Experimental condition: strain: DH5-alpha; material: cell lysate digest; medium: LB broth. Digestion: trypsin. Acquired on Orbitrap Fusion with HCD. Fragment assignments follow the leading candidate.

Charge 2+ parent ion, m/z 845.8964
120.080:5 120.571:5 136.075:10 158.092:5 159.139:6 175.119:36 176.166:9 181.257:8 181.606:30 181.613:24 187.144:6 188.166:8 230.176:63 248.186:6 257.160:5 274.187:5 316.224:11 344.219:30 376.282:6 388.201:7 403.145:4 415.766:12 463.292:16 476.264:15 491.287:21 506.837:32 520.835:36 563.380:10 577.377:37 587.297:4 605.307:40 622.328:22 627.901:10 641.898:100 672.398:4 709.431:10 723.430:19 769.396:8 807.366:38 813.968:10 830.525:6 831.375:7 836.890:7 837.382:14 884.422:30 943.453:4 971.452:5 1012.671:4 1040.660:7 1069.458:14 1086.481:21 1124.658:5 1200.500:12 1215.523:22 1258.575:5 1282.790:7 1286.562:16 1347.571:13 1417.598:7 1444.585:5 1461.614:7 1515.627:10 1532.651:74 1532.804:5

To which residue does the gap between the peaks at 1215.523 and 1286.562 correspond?
The observed gap, 71.039, agrees with the residue mass of alanine (A), 71.037.

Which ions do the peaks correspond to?
120.080 [imm. F] | 158.092 [y1-NH3] | 175.119 [y1] | 257.160 [y2-NH3] | 274.187 [y2] | 316.224 [a1] | 344.219 [b1] | 388.201 [y3-NH3] | 403.145 [int SDEA] | 463.292 [a2] | 476.264 [y4] | 491.287 [b2] | 587.297 [y5-H2O] | 605.307 [y5] | 622.328 [b3] | 769.396 [b4] | 807.366 [y7] | 836.890 [prec-H2O++] | 837.382 [prec-NH3++] | 884.422 [b5] | 943.453 [a6] | 971.452 [b6] | 1069.458 [y9] | 1086.481 [b7] | 1200.500 [y10] | 1215.523 [b8] | 1286.562 [b9] | 1347.571 [y11] | 1417.598 [b10]

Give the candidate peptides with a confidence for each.
#1 [+229.1629]-NFMFDSDEAMVR	0.99